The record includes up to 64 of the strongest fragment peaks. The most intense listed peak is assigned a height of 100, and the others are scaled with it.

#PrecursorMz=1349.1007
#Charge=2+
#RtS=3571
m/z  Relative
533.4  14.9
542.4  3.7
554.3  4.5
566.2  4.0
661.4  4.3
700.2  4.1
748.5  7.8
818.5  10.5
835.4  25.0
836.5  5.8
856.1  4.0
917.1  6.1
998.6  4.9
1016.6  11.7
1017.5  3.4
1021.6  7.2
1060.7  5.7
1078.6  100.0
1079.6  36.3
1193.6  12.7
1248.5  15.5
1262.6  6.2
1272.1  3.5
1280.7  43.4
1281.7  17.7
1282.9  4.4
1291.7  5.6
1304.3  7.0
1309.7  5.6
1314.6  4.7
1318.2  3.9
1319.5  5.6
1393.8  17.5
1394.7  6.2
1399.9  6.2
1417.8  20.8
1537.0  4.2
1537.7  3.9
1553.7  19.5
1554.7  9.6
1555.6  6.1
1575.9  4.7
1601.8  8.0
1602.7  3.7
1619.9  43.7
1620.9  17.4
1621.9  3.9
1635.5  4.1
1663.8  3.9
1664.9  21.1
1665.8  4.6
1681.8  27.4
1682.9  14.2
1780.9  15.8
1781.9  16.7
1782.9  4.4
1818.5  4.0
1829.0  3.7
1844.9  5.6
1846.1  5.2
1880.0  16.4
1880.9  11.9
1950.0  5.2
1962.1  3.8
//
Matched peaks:
533.4: y(4)+
748.5: y(6)+ +SQ
835.4: y(7)+ +S
1021.6: y(8)+ +W
1078.6: y(9)+ +G
1193.6: y(10)+ +D
1280.7: y(11)+ +S
1393.8: y(12)+ +L
1553.7: y(13)+ +C[Carbamidomethyl]
1681.8: y(14)+ +Q
1780.9: y(15)+ +V
1880.0: y(16)+ +V
1248.5: y(22)++
818.5: b(8)+
1016.6: b(10)+ +VV
1417.8: b(13)+ +QC[Carbamidomethyl]L
1619.9: b(15)+ +SD
1950.0: b(18)+ +GWS
1262.6: y(11)-H2O+
1663.8: y(14)-H2O+
1664.9: y(14)-NH3+
542.4: b(6)-H2O+
998.6: b(10)-H2O+
1601.8: b(15)-H2O+
1844.9: b(17)-H2O+
836.5: y(7)+ 13C
1017.5: b(10)+ 13C
1079.6: y(9)+ 13C
1281.7: y(11)+ 13C
1394.7: y(12)+ 13C
1554.7: y(13)+ 13C
1620.9: b(15)+ 13C
1665.8: y(14)-NH3+ 13C
1682.9: y(14)+ 13C
1781.9: y(15)+ 13C
1880.9: y(16)+ 13C
Possible identities: {"TTGGKDEEVVQC[Carbamidomethyl]LSDGWSSQPTC[Carbamidomethyl]R": "near certain, 99%"}
Mods: carbamidomethylation on C12 and carbamidomethylation on C23
Molecular formula: C109H173N33O43S2
Calculated monoisotopic mass: 2696.1806 Da
Matched intensity: 82%
Protein match: Coagulation factor XIII B chain (F13B, P05160)
Position in protein: 124-147
Protein's organism: Homo sapiens
Order taken from the database: G3-E8, S19-Q20, P21-R24

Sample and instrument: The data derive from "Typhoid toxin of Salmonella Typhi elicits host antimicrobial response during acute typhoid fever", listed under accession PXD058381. The origin of the sample is Homo sapiens. Recorded for this sample: material: blood plasma, immunodepleted of 14 abundant proteins. Digest: trypsin. Instrument and fragmentation method: LTQ Orbitrap Elite, CID. Low-resolution MS/MS; allow 0.5 m/z on fragment masses.